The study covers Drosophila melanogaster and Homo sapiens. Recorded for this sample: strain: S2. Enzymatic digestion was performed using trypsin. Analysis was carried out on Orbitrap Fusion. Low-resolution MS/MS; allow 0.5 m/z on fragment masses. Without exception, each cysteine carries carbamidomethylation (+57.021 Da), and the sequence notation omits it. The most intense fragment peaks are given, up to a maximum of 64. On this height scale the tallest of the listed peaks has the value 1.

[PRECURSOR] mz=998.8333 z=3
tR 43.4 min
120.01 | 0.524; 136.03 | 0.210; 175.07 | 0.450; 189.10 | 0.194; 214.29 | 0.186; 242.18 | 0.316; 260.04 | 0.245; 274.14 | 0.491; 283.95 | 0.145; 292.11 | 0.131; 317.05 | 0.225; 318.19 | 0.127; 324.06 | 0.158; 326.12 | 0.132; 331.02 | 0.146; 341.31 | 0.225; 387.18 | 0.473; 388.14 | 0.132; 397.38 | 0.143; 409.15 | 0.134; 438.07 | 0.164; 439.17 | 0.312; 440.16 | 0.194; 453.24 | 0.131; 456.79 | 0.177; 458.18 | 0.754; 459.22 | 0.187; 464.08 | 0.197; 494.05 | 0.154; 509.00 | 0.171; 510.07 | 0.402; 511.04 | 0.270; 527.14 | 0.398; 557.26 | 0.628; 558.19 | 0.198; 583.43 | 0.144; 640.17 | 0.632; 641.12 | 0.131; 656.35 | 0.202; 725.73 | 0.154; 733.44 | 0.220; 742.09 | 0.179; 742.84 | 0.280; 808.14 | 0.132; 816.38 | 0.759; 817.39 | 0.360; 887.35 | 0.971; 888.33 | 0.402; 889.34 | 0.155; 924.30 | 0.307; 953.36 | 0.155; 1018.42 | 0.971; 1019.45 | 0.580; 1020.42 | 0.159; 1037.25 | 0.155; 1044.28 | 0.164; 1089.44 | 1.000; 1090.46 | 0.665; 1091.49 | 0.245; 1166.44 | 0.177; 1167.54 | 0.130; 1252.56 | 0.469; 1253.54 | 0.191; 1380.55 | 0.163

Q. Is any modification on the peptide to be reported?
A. No, nothing to report.

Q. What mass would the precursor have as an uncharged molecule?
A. Taking the proton mass 1.00728 off the m/z and then multiplying by 3 gives 2993.478 Da.

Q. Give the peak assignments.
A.
ion	m/z
y10	1089.44
y9	1018.42
y8	887.35
y7	816.38
y4	458.18
y10+i	1090.46
b12^2	640.17
y5	557.26
y9+i	1019.45
F immonium	120.01
y2	274.14
y3	387.18
y11	1252.56
y1	175.07
y8+i	888.33
b5	527.14
y7+i	817.39
b2	242.18
b9	924.30
b14^2	742.84
b14-H2O^2	733.44
Y immonium	136.03
y6	656.35
y5+i	558.19
y11+i	1253.54
y4+i	459.22
b11	1166.44
b4-H2O	438.07
y12	1380.55
b3-NH3	324.06
b17^2	953.36
b15^2	808.14
y3+i	388.14
b11+i	1167.54

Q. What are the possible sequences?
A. QIVDAPEGNIELFGMQYAMACVVAIVR, 0.99